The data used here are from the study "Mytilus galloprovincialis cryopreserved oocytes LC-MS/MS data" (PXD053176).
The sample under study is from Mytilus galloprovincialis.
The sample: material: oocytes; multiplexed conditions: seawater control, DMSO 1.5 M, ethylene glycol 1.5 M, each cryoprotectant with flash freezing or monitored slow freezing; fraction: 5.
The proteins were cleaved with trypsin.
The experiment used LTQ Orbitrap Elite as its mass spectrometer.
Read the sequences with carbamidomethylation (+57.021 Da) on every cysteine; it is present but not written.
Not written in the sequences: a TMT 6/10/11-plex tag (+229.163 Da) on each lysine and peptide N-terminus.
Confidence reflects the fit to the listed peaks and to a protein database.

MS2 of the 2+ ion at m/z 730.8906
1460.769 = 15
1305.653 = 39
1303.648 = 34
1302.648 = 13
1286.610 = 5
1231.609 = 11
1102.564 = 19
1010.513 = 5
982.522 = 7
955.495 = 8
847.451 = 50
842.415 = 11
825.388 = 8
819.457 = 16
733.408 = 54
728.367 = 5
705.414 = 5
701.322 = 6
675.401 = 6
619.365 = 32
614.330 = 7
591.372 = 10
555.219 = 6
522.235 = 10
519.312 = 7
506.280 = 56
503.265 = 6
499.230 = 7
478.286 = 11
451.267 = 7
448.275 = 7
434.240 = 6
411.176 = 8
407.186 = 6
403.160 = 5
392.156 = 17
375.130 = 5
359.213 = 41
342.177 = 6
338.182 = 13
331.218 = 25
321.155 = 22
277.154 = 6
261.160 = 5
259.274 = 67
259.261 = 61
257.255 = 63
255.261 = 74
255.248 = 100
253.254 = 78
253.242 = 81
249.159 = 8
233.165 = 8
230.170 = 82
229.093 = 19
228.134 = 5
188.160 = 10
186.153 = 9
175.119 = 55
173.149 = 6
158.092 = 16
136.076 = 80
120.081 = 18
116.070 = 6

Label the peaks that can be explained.
  230.170 cleaved tag
  136.076 immonium Y
  506.280 b2+
  175.119 y1+
  733.408 b4+
  847.451 b5+
  359.213 b1+
  619.365 b3+
  331.218 a1+
  321.155 y2-NH3+
  1102.564 y8+
  120.081 immonium F
  392.156 internal NNY
  819.457 a5+
  158.092 y1-NH3+
  1460.769 prec+
  338.182 y2+
  842.415 y6+
  478.286 a2+
  591.372 a3+
  955.495 y7+
  825.388 y6-NH3+
  614.330 y4+
  451.267 y3+
  982.522 a6+
  342.177 internal INN
  434.240 y3-NH3+
  728.367 y5+
  1010.513 b6+
  705.414 a4+

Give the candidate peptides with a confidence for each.
EFINNYLYR
Match confidence: near certain, 99%

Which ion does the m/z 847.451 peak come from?
The signal at m/z 847.451 is annotated b5+: the first 5 residues (EFINN), charge 1+.

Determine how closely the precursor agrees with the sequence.
The mass error is +0.3 ppm, as the calculated m/z is 730.8904.

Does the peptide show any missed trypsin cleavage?
None.

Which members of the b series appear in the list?
b1, b2, b3, b4, b5 and b6.